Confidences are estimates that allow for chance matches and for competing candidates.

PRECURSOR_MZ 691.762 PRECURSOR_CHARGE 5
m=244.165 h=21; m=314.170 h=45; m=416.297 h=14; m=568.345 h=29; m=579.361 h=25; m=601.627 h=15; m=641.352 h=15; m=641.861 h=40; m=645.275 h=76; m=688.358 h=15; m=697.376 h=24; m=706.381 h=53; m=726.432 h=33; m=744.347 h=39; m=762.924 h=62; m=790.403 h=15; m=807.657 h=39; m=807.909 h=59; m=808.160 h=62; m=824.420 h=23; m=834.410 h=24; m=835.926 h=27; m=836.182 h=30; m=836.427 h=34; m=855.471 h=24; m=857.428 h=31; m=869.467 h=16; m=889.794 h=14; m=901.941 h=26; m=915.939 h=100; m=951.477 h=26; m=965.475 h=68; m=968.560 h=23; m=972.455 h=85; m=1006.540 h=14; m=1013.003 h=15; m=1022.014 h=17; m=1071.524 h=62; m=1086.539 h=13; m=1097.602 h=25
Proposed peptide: IWHHSFYNELRVALEEHPTLLTEAPLNPK (0.60)
Identified fragments:
m=244.165 h=21 y2+; m=314.170 h=45 unassigned; m=416.297 h=14 unassigned; m=568.345 h=29 y5+; m=579.361 h=25 unassigned; m=601.627 h=15 unassigned; m=641.352 h=15 unassigned; m=641.861 h=40 unassigned; m=645.275 h=76 unassigned; m=688.358 h=15 p-NH3^5; m=697.376 h=24 unassigned; m=706.381 h=53 unassigned; m=726.432 h=33 unassigned; m=744.347 h=39 unassigned; m=762.924 h=62 unassigned; m=790.403 h=15 unassigned; m=807.657 h=39 unassigned; m=807.909 h=59 unassigned; m=808.160 h=62 unassigned; m=824.420 h=23 unassigned; m=834.410 h=24 unassigned; m=835.926 h=27 y15-H2O++; m=836.182 h=30 unassigned; m=836.427 h=34 y15-NH3++; m=855.471 h=24 unassigned; m=857.428 h=31 unassigned; m=869.467 h=16 y8+; m=889.794 h=14 unassigned; m=901.941 h=26 unassigned; m=915.939 h=100 unassigned; m=951.477 h=26 unassigned; m=965.475 h=68 unassigned; m=968.560 h=23 unassigned; m=972.455 h=85 unassigned; m=1006.540 h=14 unassigned; m=1013.003 h=15 b16++; m=1022.014 h=17 unassigned; m=1071.524 h=62 unassigned; m=1086.539 h=13 unassigned; m=1097.602 h=25 unassigned

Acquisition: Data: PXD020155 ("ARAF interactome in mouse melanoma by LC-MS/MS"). Biological source: Mus musculus. Enzymatic digestion was performed using trypsin. Instrument: Q Exactive HF-X; fragmentation: HCD.